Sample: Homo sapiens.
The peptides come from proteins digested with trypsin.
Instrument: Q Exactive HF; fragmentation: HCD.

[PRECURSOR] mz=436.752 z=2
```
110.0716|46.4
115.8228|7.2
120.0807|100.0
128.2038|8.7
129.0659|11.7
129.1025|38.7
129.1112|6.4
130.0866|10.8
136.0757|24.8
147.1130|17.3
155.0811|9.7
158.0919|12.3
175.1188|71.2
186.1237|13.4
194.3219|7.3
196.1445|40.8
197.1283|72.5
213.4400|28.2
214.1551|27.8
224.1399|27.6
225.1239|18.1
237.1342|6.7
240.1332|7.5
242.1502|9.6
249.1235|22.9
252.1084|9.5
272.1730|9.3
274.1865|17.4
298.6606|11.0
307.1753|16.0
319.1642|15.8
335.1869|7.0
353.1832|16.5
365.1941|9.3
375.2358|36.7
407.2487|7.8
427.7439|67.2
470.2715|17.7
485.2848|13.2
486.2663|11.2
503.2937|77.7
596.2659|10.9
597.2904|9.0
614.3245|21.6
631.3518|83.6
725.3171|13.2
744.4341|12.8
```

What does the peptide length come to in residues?
7 residues long.

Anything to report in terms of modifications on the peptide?
No reportable modification.

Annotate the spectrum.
{"y1+ +R": 175.1188, "y2+ +V": 274.1865, "y3+ +T": 375.2358, "y4+ +Q": 503.2937, "y5+ +Q": 631.3518, "y6+ +L": 744.4341, "b2+ +QL": 242.1502, "y1-NH3+": 158.0919, "y4-H2O+": 485.2848, "y4-NH3+": 486.2663, "y5-NH3+": 614.3245, "y5-H2O++": 307.1753, "b2-H2O+": 224.1399, "b2-NH3+": 225.1239, "b3-NH3+": 353.1832, "a2+": 214.1551, "prec-H2O++": 427.7439}

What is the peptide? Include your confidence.
QLQQTVR
Confidence: 99%

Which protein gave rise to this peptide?
Pericentrin (PCNT, O95613), residues 2933 to 2939.

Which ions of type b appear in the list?
b2.